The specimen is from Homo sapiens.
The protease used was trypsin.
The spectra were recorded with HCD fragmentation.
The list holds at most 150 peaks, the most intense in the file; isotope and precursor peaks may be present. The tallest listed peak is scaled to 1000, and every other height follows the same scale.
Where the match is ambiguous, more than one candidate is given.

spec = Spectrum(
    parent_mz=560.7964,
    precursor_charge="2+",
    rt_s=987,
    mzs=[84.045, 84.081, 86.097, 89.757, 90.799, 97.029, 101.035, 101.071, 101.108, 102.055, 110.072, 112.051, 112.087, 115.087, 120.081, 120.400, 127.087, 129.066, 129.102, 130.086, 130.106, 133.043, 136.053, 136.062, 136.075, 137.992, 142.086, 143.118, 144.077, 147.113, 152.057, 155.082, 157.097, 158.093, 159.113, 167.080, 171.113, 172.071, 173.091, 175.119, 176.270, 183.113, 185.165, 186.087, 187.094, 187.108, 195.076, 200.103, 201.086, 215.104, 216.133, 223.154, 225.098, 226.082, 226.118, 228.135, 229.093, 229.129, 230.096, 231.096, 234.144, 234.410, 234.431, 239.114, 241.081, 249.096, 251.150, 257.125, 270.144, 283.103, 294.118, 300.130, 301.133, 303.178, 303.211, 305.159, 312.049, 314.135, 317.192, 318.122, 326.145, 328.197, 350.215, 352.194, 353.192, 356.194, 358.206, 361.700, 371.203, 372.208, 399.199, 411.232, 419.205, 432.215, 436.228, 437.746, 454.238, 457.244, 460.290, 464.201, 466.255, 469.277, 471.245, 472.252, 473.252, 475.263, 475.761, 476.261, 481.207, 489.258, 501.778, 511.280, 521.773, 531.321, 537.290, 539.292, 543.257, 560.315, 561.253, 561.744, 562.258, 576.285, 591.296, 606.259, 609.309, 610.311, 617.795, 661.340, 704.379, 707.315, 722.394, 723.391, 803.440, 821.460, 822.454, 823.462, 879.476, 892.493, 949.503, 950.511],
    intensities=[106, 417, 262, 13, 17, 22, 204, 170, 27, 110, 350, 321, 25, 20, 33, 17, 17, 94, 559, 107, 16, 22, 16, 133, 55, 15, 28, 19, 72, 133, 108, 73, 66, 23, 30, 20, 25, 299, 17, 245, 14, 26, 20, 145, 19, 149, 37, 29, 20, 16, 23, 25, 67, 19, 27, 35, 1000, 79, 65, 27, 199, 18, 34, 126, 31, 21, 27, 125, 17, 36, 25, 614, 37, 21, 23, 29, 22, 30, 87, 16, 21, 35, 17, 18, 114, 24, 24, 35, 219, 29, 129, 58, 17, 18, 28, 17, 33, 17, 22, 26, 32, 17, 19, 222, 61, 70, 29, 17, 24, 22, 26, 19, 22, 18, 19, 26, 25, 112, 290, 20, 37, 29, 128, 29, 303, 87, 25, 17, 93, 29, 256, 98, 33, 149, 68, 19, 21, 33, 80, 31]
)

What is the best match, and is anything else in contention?
[Carbamyl]-GAGAVIHTHSK (confident)

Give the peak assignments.
y1 147.113 | y2 234.144 | y3 371.203 | y4 472.252 | y5 609.309 | y5²⁺ 305.159 | y6 722.394 | y6²⁺ 361.700 | y7 821.460 | y7²⁺ 411.232 | y8 892.493 | y9²⁺ 475.263 | b1 101.035 | b2 172.071 | b3 229.093 | b4 300.130 | b5 399.199 | y1-H2O 129.102 | y1-NH3 130.086 | y2-H2O 216.133 | y3-H2O 353.192 | y4-H2O 454.238 | y5-H2O 591.296 | y6-H2O 704.379 | y8-H2O²⁺ 437.746 | y9-H2O²⁺ 466.255 | y10-H2O²⁺ 501.778 | a2 144.077 | internal-AG-CO 101.071 | internal-AG 129.066 | internal-AV-CO 143.118 | internal-AV 171.113 | internal-AGA 200.103 | internal-IH-CO 223.154 | internal-HS 225.098 | internal-GAV 228.135 | internal-HT 239.114 | internal-IH 251.150 | internal-THS 326.145 | internal-VIH 350.215 | internal-IHTH 489.258 | Imm-K-NH3 84.081 | Imm-L/I 86.097 | Imm-K 101.108 | Imm-H 110.072 | y1-H2O M+1 130.106 | b3 M+1 230.096 | b4 M+1 301.133 | y3 M+1 372.208 | y4 M+1 473.252 | y9²⁺ M+1 475.761 | y9²⁺ M+2 476.261 | y5 M+1 610.311 | y6 M+1 723.391

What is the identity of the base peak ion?
m/z 229.093 is assigned as b3, that is, the first 3 residues (GAG), charge 1+.